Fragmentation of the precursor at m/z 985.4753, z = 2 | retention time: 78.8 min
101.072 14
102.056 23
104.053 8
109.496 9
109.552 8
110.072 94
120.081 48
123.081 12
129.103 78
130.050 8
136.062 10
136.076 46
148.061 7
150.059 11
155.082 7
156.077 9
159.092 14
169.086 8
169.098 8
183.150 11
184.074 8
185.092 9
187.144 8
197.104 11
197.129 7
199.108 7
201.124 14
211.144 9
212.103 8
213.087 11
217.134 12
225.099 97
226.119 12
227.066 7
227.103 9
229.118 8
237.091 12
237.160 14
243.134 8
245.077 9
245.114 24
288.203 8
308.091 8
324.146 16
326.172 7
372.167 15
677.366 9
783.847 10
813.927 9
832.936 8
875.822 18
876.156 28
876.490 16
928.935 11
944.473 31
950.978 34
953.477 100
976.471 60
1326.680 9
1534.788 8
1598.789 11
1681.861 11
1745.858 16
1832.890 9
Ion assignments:
288.20  y2 +RL
677.37  y5 +LM(ox)E
1326.68  y12
1598.79  y16
1745.86  y17 +F
1832.89  y18 +S
225.10  b2 +HS
372.17  b3 +F
1534.79  y16-CH4SO
1681.86  y17-CH4SO
197.10  a2
953.48  prec-CH4SO 2+
976.47  prec-H2O 2+
102.06  imm(E)
104.05  imm(M)
110.07  imm(H)
120.08  imm(F)
Top hit: HSFGGGTGSGFTSLLM(ox)ERL, 90%
Mods: oxidation on M16; Chemical formula: C85H132N24O28S; Theoretical neutral mass: 1968.9364 Da; Explained intensity: 45%; Precursor neutral mass: 1968.936 Da; Order taken from the database: G4-T7, G8-L14, L15-E17, R18-L19

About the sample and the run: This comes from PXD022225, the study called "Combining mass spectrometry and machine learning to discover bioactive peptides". Sample source (organism): Mus musculus. Proteolytic digestion was not part of the sample preparation. Frag. method: HCD.